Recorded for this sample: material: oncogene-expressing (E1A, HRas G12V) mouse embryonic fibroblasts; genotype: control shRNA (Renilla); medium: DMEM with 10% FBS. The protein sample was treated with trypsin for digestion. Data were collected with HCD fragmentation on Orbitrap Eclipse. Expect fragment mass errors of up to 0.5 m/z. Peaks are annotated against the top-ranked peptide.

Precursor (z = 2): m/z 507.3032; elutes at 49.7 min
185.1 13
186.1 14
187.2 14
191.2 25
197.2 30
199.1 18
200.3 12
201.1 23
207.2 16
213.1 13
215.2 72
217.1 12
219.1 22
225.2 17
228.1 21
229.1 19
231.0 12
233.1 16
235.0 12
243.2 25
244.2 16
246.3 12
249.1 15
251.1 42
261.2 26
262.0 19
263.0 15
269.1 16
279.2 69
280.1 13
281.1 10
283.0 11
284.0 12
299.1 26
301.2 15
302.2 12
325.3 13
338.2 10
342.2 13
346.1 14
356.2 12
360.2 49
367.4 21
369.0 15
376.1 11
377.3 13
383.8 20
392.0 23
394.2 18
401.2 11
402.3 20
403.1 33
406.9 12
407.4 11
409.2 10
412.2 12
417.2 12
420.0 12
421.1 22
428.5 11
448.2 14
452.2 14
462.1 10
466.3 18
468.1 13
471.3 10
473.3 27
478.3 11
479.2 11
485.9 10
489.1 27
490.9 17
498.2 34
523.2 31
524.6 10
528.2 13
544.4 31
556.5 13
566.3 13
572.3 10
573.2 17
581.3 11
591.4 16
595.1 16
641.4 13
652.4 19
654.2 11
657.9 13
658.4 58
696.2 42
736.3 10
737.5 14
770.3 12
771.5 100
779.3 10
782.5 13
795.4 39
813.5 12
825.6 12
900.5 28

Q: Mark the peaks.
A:
ion	m/z
y2 +NK	261.2
y3 +V	360.2
y4 +I	473.3
y5 +A	544.4
y6 +N	658.4
y7 +L	771.5
b2 +EI	243.2
b3 +L	356.2
y3-H2O	342.2
y6-NH3	641.4
b2-H2O	225.2
b3-H2O	338.2
a2	215.2
precursor-H2O++	498.2

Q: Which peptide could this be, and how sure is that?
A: EILNAIVNK (99%)

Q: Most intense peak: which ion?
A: mz=771.5; ion=y7; description=the last 7 residues (LNAIVNK), charge 1+

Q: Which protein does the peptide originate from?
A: PMS1 homolog 1, mismatch repair system component (Pms1, Q8K119), residues 837 to 845.

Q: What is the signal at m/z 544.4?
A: m/z 544.4 is labelled y5, which refers to the last 5 residues (AIVNK), charge 1+.